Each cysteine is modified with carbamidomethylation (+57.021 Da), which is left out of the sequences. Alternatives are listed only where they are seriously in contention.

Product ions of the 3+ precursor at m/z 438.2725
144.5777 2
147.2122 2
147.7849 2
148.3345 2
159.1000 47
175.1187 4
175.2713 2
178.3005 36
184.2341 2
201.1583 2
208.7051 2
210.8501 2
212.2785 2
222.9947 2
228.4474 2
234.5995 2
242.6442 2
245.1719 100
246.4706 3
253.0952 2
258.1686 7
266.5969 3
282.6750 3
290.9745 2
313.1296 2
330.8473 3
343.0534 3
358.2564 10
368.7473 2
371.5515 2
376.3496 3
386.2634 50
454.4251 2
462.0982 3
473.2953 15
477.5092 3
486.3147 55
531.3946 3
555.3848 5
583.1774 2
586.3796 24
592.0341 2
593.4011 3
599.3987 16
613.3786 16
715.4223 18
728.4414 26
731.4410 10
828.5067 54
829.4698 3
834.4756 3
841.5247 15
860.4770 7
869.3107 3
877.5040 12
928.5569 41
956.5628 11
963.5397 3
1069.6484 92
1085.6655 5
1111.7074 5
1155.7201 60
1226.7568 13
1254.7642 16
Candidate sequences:
* ARLQLELSKVR: almost certain, 99%
Theoretical neutral mass: 1311.7987 Da
Matched intensity: 80%
Cleavages seen: 10 of 10
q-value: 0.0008
Protein: Prelamin-A/C (LMNA, P02545)
Taxon: Homo sapiens
Precursor neutral mass: 1311.796 Da
Order not shown by the fragments: none
Peak labels: 159.1000 [z1] | 175.1187 [y1] | 245.1719 [c2] | 258.1686 [z2] | 358.2564 [c3] | 386.2634 [z3] | 473.2953 [z4] | 486.3147 [c4] | 586.3796 [z5] | 599.3987 [c5] | 613.3786 [z10^2+] | 715.4223 [z6] | 728.4414 [c6] | 731.4410 [y6] | 828.5067 [z7] | 841.5247 [c7] | 928.5569 [c8] | 956.5628 [z8] | 1069.6484 [z9] | 1085.6655 [y9] | 1155.7201 [c10] | 1226.7568 [z10+H]

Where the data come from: Sample source (organism): Homo sapiens. Conditions of this sample: strain: U2OS; material: cells; genotype: HPF1 knockout; treatment: hydrogen peroxide; dose: 2 mM; time: 10 min; extract: nuclear soluble fraction, mono-ADP-ribose peptide enrichment. Cleavage enzyme: trypsin. Spectra were acquired by ETD fragmentation; the instrument was Orbitrap Fusion Lumos.